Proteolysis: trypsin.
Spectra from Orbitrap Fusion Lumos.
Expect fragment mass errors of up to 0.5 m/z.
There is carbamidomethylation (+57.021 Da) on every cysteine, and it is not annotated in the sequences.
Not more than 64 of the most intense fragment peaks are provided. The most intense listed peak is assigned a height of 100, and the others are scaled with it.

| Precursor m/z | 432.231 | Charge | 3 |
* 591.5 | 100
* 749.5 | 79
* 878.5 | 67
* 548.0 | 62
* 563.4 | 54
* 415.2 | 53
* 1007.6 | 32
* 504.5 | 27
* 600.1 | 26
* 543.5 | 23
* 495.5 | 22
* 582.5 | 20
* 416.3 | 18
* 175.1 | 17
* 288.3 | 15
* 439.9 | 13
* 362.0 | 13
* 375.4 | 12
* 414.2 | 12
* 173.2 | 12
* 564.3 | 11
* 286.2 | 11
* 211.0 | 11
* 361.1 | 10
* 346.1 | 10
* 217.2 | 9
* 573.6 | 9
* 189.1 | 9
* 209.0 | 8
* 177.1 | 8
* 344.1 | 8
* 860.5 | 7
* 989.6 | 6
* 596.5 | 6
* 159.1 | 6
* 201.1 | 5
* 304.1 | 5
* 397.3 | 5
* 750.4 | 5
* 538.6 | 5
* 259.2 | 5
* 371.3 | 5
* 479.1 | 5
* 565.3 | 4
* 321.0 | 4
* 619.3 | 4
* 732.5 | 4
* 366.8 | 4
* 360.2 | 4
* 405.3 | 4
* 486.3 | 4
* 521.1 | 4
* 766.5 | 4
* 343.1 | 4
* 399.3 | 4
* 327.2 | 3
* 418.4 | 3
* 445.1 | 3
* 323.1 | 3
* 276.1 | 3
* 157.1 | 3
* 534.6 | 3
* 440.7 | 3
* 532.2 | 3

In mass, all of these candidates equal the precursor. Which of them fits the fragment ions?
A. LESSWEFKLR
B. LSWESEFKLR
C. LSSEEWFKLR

C, peptide LSSEEWFKLR.

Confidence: very high, 99%
Annotation: y1 175.1; y2 288.3; y3 416.3; y4 563.4; y5 749.5; y5^2+ 375.4; y6 878.5; y6^2+ 439.9; y7 1007.6; y8^2+ 548.0; y9^2+ 591.5; b2 201.1; y6-H2O 860.5; y9-H2O^2+ 582.5; a2 173.2; b8-H2O^2+ or y7-H2O^2+ 495.5; y7^2+ or b8^2+ 504.5; imm. W 159.1; y4 13C 564.3; y5 13C 750.4